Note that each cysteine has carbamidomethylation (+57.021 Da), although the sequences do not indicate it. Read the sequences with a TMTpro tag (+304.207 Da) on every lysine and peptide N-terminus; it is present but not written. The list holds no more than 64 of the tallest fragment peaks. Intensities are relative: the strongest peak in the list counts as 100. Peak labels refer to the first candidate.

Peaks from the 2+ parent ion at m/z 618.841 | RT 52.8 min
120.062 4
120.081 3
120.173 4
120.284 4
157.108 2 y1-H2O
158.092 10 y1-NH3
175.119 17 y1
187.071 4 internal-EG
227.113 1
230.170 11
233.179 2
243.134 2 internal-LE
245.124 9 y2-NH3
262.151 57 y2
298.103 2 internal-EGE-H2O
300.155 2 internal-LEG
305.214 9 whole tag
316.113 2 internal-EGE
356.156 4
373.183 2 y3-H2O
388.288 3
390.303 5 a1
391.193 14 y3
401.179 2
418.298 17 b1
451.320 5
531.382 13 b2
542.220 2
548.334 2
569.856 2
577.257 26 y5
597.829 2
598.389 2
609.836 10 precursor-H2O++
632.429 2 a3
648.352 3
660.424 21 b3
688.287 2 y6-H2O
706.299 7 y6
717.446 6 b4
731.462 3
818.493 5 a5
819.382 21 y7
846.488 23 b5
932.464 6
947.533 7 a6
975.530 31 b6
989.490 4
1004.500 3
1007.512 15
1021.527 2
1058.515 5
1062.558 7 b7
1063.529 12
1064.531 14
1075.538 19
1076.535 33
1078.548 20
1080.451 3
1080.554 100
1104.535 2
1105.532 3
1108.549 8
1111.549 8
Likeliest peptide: LLEGEESR
Match probability: 0.99
Alternative assignments: none
PTMs: only the fixed ones
Formula: C46[13C]7H90N12[15N]2O19
Calculated mass: 1235.6682 Da
Share of listed intensity explained: 52%
Cleavages seen: 7 of 7
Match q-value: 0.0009
Precursor neutral mass: 1235.667 Da

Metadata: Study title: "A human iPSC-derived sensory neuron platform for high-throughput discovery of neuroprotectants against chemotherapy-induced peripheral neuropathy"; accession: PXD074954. Biological source: Homo sapiens. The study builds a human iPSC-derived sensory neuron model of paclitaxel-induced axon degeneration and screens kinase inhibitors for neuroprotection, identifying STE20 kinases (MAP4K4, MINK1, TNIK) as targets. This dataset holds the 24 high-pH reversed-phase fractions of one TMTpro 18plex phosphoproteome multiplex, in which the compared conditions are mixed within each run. The sample: run type: fraction series; extract: Fe-NTA phosphopeptide enrichment; fraction: 16. Proteins were cut into peptides with trypsin. How were the spectra acquired? On Orbitrap Ascend, using HCD.